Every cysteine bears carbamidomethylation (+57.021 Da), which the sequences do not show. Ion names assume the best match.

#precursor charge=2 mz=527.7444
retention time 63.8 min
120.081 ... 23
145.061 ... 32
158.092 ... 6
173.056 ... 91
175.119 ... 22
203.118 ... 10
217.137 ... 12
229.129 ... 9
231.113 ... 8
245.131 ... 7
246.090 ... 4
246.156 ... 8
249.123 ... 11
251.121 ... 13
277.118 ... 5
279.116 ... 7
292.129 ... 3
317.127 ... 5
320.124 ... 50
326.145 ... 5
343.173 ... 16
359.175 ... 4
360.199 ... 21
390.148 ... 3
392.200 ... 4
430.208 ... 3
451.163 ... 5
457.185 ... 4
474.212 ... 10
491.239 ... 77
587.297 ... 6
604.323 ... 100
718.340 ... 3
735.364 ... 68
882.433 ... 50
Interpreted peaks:
175.12,y1 +R
246.16,y2 +A
360.20,y3 +N
491.24,y4 +M
604.32,y5 +L
735.36,y6 +M
882.43,y7 +F
173.06,b1 +(carb)-E
320.12,b2 +F
451.16,b3 +M
158.09,y1-NH3
229.13,y2-NH3
343.17,y3-NH3
474.21,y4-NH3
587.30,y5-NH3
718.34,y6-NH3
145.06,a1
292.13,a2
217.14,internal-ML-CO
245.13,internal-ML
246.09,internal-MN
251.12,internal-FM-CO
279.12,internal-FM
317.13,internal-MNA
359.18,internal-LMN
392.20,internal-FML
120.08,Imm-F
Assignment: (carb)-EFMLMNAR (0.99)
PTMs: carbamylation on the N-terminus
Formula: C44H71N13O13S2
Theoretical neutral mass: 1053.4736 Da
Error: +0.6 ppm
Protein match: Plasminogen receptor (KT) (PLGRKT, Q9HBL7)
Taxon: Homo sapiens

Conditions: The origin of the sample is Homo sapiens. The sample: clinical group: histologically normal; time: adult; material: CD4+ T cells; extract: basic reversed-phase peptide fractionation; method: basic reversed-phase fractionation, LTQ Orbitrap Elite; fraction: 12. Digest: trypsin. The spectra were recorded with HCD fragmentation.